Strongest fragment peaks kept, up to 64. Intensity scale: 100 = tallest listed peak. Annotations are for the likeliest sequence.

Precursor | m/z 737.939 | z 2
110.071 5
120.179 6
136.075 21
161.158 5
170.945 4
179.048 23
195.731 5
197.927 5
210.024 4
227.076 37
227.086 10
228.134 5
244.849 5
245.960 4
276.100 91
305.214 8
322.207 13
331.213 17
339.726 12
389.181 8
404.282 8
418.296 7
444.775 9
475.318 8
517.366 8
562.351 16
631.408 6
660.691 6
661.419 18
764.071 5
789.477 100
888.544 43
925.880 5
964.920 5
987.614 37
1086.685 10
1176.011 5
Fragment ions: 179.048 = y1 +C(+57.02) | 276.100 = y2 +P | 389.181 = y3 +I | 404.282 = b1 +(+304.21)-V | 475.318 = b2 +A | 562.351 = b3 +S | 661.419 = b4 +V | 789.477 = b5 +Q | 888.544 = b6 +V | 987.614 = b7 +V | 1086.685 = b8 +V | 228.134 = internal-VQ | 305.214 = intact tag
Peptide call: (+304.21)-VASVQVVVIPC(+57.02)
ID confidence: 90%
Bond coverage: 10 of 10
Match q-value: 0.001
Observed mass: 1473.863 Da
Termini: one end was not made by the enzyme

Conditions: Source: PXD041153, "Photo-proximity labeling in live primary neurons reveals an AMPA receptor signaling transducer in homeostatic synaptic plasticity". Organism: Rattus norvegicus. The sample: material: primary neurons. Digestion enzyme: trypsin. Spectra were acquired on Orbitrap Exploris 480. The peak lists were processed by MaxQuant, which moves fragments of known charge to their 1+ m/z.